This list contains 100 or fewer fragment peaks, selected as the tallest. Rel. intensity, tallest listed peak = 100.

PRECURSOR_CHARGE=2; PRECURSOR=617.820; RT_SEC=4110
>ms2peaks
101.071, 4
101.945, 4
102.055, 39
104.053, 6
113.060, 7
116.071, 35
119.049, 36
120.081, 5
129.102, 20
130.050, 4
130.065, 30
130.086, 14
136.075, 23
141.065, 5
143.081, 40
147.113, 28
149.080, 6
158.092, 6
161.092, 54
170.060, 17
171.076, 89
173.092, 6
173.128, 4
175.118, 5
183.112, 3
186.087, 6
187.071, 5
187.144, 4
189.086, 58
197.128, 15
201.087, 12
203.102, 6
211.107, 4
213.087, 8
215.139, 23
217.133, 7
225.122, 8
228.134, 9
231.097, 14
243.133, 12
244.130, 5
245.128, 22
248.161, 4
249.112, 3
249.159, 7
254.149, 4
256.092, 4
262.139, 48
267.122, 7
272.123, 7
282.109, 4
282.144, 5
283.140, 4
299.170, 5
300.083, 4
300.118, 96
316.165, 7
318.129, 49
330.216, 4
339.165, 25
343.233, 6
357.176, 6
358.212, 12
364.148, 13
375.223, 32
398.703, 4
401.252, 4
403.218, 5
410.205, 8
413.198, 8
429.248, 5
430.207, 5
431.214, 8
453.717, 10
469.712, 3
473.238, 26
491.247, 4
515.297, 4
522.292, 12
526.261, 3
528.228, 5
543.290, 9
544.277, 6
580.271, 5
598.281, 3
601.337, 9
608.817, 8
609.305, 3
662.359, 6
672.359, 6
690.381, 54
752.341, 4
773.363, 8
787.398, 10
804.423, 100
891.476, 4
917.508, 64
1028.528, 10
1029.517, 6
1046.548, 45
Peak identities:
ion	m/z
y1 +K	147.113
y2 +D	262.139
y3 +I	375.223
y4 +F	522.292
y6 +AP	690.381
y7 +N	804.423
y8 +L	917.508
y9 +E	1046.548
b2 +ST	189.086
b3 +E	318.129
b4 +L	431.214
y1-H2O	129.102
y1-NH3	130.086
y2-H2O	244.130
y5-H2O	601.337
y7-NH3	787.398
y9-NH3	1029.517
b2-H2O	171.076
b3-H2O	300.118
b4-H2O	413.198
b5-NH3	528.228
b6-H2O	598.281
a2	161.092
a4	403.218
precursor-H2O++	608.817
precursor-NH3++	609.305
int(NA-CO)	158.092
int(NA)	186.087
int(TE-CO)	203.102
int(TE-H2O)	213.087
int(EL-CO)	215.139
int(PF-CO)	217.133
int(EL-H2O)	225.122
int(LN)	228.134
int(TE)	231.097
int(EL)	243.133
int(PF)	245.128
int(NAP)	283.140
int(LNA)	299.170
int(APF)	316.165
int(ELN-H2O)	339.165
int(ELN)	357.176
int(PFI)	358.212
int(APFI)	429.248
int(NAPF)	430.207
int(PFID)	473.238
immonium E	102.055
immonium F	120.081
ID: STELNAPFIDK
Confidence: almost certain, 99%
Modifications: none
Molecular formula: C55H87N13O19
Monoisotopic mass: 1233.6241 Da
Explained intensity: 71%
Bond coverage: 8 of 10
Species: Marchantia polymorpha
Order not fixed by the main ion series: S1-T2, A6-P7

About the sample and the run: Species sampled: Marchantia polymorpha. Sample details: run type: fraction series; material: thallus with rhizoids; pooled conditions: Tak-1, Tak-2, Mpfer-1, Mpmri-1; extract: strong cation exchange fractionation; fraction: SCX fraction 5. Cleavage enzyme: trypsin. Note that the data were acquired on Q Exactive Plus with HCD fragmentation.